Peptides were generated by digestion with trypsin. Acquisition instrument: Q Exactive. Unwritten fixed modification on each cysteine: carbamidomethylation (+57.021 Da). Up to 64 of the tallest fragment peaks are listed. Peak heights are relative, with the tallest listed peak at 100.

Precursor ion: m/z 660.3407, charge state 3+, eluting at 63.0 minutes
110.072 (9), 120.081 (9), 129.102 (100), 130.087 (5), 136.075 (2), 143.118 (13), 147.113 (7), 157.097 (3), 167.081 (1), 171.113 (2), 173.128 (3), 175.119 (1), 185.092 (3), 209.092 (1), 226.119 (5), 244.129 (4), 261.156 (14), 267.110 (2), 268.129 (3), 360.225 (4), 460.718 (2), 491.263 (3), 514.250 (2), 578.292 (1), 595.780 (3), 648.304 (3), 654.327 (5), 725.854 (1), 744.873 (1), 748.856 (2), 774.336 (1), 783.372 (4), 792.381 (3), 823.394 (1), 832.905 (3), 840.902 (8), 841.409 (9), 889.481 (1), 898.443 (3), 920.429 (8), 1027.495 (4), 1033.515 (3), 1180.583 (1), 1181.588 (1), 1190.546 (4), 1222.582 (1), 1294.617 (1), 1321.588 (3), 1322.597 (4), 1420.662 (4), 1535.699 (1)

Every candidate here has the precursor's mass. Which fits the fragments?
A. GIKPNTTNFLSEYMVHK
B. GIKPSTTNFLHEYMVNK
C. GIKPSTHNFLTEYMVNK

B, which is GIKPSTTNFLHEYMVNK. Tally of matched b and y ions: 4 for A, 16 for B and 11 for C.

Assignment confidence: firm, 99%
Fragment matches: 110.072 (imm(H)); 120.081 (imm(F)); 129.102 (y1-H2O); 130.087 (y1-NH3); 136.075 (imm(Y)); 143.118 (a2); 147.113 (y1); 171.113 (b2); 244.129 (y2-NH3); 261.156 (y2); 360.225 (y3); 460.718 (y7++); 491.263 (y4); 654.327 (y5); 744.873 (b13++); 748.856 (y12++); 783.372 (y6); 792.381 (y13++); 840.902 (y14++); 841.409 (y14++ M+1); 920.429 (y7); 1033.515 (y8); 1180.583 (y9); 1181.588 (y9 M+1); 1294.617 (y10)